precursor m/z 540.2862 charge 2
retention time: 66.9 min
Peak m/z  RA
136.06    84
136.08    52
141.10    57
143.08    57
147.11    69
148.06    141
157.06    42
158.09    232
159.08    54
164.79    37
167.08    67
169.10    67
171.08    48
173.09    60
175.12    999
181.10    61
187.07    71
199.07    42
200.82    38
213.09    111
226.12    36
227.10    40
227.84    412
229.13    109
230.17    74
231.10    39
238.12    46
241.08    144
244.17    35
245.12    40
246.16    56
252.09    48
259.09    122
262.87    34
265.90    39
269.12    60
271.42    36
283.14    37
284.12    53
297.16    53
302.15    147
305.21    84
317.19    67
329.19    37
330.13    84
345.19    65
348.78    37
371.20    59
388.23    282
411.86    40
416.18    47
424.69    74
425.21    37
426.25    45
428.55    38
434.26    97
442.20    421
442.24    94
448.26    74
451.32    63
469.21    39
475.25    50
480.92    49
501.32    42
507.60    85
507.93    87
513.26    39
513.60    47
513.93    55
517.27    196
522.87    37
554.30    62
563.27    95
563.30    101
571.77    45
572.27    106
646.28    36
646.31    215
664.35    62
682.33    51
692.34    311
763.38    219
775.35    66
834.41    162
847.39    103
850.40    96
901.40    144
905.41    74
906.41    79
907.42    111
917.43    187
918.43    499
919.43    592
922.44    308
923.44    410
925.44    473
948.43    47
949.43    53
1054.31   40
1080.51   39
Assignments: 158.09 y1-NH3, 175.12 y1, 229.13 y2-NH3, 246.16 y2, 305.21 tag ion, 317.19 y3, 330.13 internal EEA, 371.20 y4-NH3, 388.23 y4, 434.26 b1, 517.27 y5, 563.30 b2, 646.31 y6, 664.35 a3, 692.34 b3, 763.38 b4, 834.41 b5
Candidate sequences: {"(+304.21)-EEEAAAR": "almost certain, 99%"}
PTMs: a TMTpro tag on the N-terminus
Chemical formula: C38[13C]7H75N11[15N]2O17
Error: -0.1 ppm
Share of listed intensity explained: 29%
Cleavages seen: 6 of 6
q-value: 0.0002
Observed mass: 1078.558 Da

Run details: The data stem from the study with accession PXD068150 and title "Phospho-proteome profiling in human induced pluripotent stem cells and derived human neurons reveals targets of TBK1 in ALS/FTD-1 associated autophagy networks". Organism: Homo sapiens. The sample: method: TMTpro 18-plex, Orbitrap HCD MS2. Proteins were cut into peptides with trypsin. Which fragmentation method? HCD.